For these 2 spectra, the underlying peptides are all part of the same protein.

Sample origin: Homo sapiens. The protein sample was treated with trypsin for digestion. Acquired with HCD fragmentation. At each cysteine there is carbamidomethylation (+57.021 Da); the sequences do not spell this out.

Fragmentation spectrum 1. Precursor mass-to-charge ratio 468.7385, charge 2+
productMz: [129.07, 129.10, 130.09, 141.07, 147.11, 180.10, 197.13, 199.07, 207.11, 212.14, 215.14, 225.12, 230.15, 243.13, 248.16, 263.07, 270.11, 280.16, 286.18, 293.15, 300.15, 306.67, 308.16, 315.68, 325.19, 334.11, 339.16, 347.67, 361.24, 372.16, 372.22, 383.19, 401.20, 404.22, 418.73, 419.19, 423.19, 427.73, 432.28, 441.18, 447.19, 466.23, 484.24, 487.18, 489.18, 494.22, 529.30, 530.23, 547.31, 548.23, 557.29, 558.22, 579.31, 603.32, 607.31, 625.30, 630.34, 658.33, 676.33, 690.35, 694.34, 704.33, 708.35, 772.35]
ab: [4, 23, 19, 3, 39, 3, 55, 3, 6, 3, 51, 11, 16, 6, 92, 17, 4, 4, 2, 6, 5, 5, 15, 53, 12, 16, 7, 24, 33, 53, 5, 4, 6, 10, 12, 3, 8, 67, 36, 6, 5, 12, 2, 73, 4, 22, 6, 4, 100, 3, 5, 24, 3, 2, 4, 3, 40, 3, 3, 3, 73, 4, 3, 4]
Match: ELM[+15.9949]DAITK [99%]
Interpreted peaks: 129.10 -> y1-H2O, 130.09 -> y1-NH3, 147.11 -> y1, 215.14 -> a2, 225.12 -> b2-H2O, 230.15 -> y2-H2O, 243.13 -> b2, 248.16 -> y2, 263.07 -> int M[+15.9949]D, 286.18 -> int AIT, 300.15 -> int DAI, 315.68 -> y6-CH4SO 2+, 334.11 -> int M[+15.9949]DA, 339.16 -> y6-NH3 2+, 347.67 -> y6 2+, 361.24 -> y3, 372.16 -> b3-H2O, 372.22 -> y7-CH4SO 2+, 401.20 -> int DAIT, 404.22 -> y7 2+, 432.28 -> y4, 447.19 -> int LM[+15.9949]DA, 487.18 -> b4-H2O, 529.30 -> y5-H2O, 547.31 -> y5, 558.22 -> b5-H2O, 630.34 -> y6-CH4SO, 676.33 -> y6-H2O, 694.34 -> y6, 772.35 -> b7-H2O

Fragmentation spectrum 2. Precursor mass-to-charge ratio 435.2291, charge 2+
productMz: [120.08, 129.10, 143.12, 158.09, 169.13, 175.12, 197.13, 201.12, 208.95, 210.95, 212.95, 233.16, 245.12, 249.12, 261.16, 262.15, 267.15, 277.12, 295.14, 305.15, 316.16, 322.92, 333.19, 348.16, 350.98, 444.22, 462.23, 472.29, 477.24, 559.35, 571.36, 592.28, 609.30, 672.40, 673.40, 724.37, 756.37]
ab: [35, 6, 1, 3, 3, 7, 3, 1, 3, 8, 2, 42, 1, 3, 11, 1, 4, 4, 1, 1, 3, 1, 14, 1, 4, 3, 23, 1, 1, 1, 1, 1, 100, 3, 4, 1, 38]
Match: IFFEASR [99%]
Interpreted peaks: 120.08 -> immonium F, 158.09 -> y1-NH3, 175.12 -> y1, 233.16 -> a2, 245.12 -> y2-NH3, 249.12 -> int FE-CO, 261.16 -> b2, 262.15 -> y2, 267.15 -> int FF-CO, 277.12 -> int FE, 295.14 -> int FF, 305.15 -> y5 2+, 316.16 -> y3-NH3, 333.19 -> y3, 348.16 -> int FEA, 444.22 -> y4-H2O, 462.23 -> y4, 592.28 -> y5-NH3, 609.30 -> y5, 756.37 -> y6

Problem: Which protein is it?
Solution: Ubiquitin carboxyl-terminal hydrolase 38 (USP38, Q8NB14).

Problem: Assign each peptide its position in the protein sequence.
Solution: IFFEASR (507-513), ELMDAITK (975-982).

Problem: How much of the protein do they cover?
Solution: Of the 1042 residues in the protein, the peptides cover 15, or 1%.